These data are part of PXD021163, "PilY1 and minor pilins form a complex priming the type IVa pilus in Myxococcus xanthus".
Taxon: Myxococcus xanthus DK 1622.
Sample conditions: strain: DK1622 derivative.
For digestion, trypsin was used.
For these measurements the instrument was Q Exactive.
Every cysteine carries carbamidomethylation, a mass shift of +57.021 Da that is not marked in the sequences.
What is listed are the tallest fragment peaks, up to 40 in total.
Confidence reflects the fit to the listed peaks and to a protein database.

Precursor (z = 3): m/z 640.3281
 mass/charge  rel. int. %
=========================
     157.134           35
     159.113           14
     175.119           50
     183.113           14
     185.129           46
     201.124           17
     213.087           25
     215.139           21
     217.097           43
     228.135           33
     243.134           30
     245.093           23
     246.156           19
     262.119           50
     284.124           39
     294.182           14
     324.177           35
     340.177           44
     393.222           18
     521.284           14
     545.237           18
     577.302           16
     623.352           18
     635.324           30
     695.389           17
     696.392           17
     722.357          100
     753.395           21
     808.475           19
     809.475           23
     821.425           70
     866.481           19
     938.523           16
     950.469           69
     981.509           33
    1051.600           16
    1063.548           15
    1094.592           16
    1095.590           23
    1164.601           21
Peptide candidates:
  FNPDAPLTLEVSNQFAR - 0.99
Mods: none
Calculated mass: 1917.9585 Da
Precursor error: +2.1 ppm
Bonds covered: 12 of 16
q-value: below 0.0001
Protein match: Uncharacterized protein (MXAN_1916, Q1DB13)
Protein positions: 137-153
Ion assignments: 175.119 is y(1), 246.156 is y(2), 393.222 is y(3), 521.284 is y(4), 635.324 is y(5), 722.357 is y(6), 821.425 is y(7), 950.469 is y(8), 1063.548 is y(9), 1164.601 is y(10), 262.119 is b(2), 545.237 is b(5), 245.093 is b(2)-NH3, 213.087 is int(PD), 215.139 is int(LT), 243.134 is int(LE), 284.124 is int(PDA)